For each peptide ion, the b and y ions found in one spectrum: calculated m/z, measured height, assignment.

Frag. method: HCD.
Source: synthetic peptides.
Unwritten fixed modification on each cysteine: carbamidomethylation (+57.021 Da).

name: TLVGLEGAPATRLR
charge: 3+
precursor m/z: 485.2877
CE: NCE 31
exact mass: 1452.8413
mass/charge|rel. int.|Annotation
620.3621|100|y12++
570.8278|79|y11++
215.1390|26|b2
485.7751|18|y9++
421.2538|18|y8++
542.3171|12|y10++
713.4417|4|y6
357.2245|4|y6++
175.1190|3|y1
676.9041|3|y13++
314.2074|1|b3
841.5002|1|y8
392.7430|1|y7++
371.2289|1|b4
970.5428|1|y9
288.2030|1|y2
616.3889|1|y5
640.3721|1|b13++

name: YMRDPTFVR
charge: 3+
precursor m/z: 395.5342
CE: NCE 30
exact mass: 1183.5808
mass/charge|rel. int.|Annotation
511.2660|100|y8++
421.2558|92|y3
175.1190|45|y1
619.3562|41|y5
566.2391|36|b4
283.6232|31|b4++
445.7458|31|y7++
274.1874|30|y2
522.3035|26|y4
663.2919|7|b5
451.2122|5|b3
764.3396|5|b6
310.1818|5|y5++
734.3832|5|y6
332.1496|3|b5++
295.1111|2|b2
211.1315|2|y3++
226.1097|1|b3++

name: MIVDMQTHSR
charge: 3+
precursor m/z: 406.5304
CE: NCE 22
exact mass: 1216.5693
mass/charge|rel. int.|Annotation
487.2296|100|y8++
437.6954|29|y7++
543.7717|24|y9++
380.1819|17|y6++
245.1318|14|b2
874.3836|13|y7
500.2576|12|y4
628.3162|8|y5
759.3566|8|y6
399.2099|6|y3
478.7201|5|b8++
262.1510|5|y2
314.6617|2|y5++
175.1190|1|y1
973.4520|1|y8
459.2272|1|b4
200.1086|1|y3++
344.2002|1|b3
250.6324|1|y4++

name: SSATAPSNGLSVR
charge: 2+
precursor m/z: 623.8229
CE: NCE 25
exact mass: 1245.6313
mass/charge|rel. int.|Annotation
829.4526|100|y8
415.2299|25|y8++
900.4897|17|y9
418.1932|16|b5
1001.5374|10|y10
347.1561|9|b4
450.7485|7|y9++
246.1084|5|b3
536.7909|5|y11++
175.1190|5|y1
732.3999|4|y7
602.2780|4|b7
175.0713|3|b2
361.2194|2|y3
531.3250|2|y5
515.2460|2|b6
501.2724|2|y10++

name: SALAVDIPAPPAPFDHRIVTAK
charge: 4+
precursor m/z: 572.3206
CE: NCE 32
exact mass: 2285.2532
mass/charge|rel. int.|Annotation
724.9041|100|y13++
483.6051|70|y13+++
676.3777|45|y12++
412.7587|43|y7++
592.3328|30|y10++
808.9490|21|y15++
557.2930|20|b6
343.1976|19|b4
272.1605|18|b3
670.3770|15|b7
824.5101|13|y7
159.0764|10|b2
627.8513|9|y11++
442.2660|8|b5
1183.6582|7|y10
760.4226|7|y14++
147.1128|6|y1
451.2542|5|y12+++
319.1976|4|y3
1351.7480|4|y12
539.6351|3|y15+++
218.1499|2|y2
865.4910|2|y16++
1254.6953|2|y11
838.4669|2|b9
939.5370|2|y8
672.3740|1|y19+++
1086.6055|1|y9
690.3774|1|b20+++

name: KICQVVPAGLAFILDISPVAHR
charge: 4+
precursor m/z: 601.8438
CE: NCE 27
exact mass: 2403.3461
mass/charge|rel. int.|Annotation
838.9778|100|y16++
629.3439|56|b5
559.6543|38|y16+++
728.4124|31|b6
666.3682|19|y6
579.3362|17|y5
530.2755|16|b4
894.4792|15|y8
315.1756|15|b5++
1007.5632|11|y9
754.9328|9|y14++
669.8801|9|y12++
364.7098|8|b6++
790.4514|6|y15++
634.3615|6|y11++
569.3260|6|b11++
1120.6473|5|y10
504.2853|5|y9++
779.4523|5|y7
533.8075|5|b10++
1338.7528|5|y12
1267.7157|4|y11
290.1717|4|y5++
477.2655|4|b9++
953.5237|4|b9